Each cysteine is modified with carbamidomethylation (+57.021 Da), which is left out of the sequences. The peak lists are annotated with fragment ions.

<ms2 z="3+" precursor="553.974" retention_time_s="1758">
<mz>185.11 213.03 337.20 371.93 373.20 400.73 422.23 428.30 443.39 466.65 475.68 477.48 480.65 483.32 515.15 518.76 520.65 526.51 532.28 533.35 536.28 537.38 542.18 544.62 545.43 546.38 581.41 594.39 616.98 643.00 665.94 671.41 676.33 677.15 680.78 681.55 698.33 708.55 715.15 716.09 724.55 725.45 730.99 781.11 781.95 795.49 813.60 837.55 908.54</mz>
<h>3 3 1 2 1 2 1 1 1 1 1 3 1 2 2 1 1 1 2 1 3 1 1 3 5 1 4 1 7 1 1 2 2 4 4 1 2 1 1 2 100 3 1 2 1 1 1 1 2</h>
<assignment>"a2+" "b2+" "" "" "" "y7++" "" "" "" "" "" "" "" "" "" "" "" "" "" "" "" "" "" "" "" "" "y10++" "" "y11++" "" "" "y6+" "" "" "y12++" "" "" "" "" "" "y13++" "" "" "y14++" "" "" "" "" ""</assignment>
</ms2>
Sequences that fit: {"VISQAFVDEGPTLKR": 0.99}
Calculated mass: 1658.8992 Da; Intensity explained: 65%; Protein: Large ribosomal subunit protein uL22 (rplV, P42060); Residues: 70-84; Taxon: Bacillus subtilis; Observed mass: 1658.900 Da; Order taken from the database: F6-D8, G10-R15

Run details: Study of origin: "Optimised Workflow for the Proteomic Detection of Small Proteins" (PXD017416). Derived from Bacillus subtilis subsp. subtilis str. 168. The peptides come from proteins digested with trypsin. Dissociation method: CID. Fragments were measured at unit resolution, so match them within 0.5 m/z.